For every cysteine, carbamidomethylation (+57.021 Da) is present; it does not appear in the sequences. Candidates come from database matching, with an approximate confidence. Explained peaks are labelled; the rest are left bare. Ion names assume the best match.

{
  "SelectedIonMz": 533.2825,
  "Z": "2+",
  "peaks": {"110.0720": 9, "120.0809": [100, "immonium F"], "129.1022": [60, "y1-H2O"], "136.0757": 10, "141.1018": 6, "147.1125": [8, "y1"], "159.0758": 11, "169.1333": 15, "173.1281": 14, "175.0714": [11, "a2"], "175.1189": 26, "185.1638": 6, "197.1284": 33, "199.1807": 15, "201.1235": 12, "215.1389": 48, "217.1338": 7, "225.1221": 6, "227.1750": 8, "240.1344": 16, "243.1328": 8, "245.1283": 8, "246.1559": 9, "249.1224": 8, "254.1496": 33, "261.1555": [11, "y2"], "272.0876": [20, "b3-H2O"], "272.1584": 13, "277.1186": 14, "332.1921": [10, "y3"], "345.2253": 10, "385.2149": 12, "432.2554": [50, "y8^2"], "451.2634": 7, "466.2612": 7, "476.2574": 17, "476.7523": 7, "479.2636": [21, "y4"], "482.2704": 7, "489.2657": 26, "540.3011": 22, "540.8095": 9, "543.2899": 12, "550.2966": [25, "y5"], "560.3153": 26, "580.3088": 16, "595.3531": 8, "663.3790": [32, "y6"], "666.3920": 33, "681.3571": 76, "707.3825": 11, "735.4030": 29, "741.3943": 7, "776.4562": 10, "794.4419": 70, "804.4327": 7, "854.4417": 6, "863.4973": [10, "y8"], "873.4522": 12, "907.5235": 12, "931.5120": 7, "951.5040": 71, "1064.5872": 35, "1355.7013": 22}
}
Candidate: DSSLLAFANK [99%]
Modified residues: none; Molecular formula: C47H76N12O16; Monoisotopic mass: 1064.5502 Da; Precursor error: +0.2 ppm; Cleavages seen: 7 of 9; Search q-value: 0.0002; Precursor neutral mass: 1064.550 Da

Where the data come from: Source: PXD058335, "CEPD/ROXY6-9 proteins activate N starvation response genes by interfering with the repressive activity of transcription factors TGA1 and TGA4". Sample species: Arabidopsis thaliana. Sample details: strain: Col-0; material: root; treatment: biotin 150 µM, 1 h; extract: streptavidin pull-down of biotinylated proteins. Protein cleavage by trypsin. The peptides were measured on Q Exactive HF. Peaks come from MaxQuant's processed lists, in which most multiply charged fragments are given as 1+.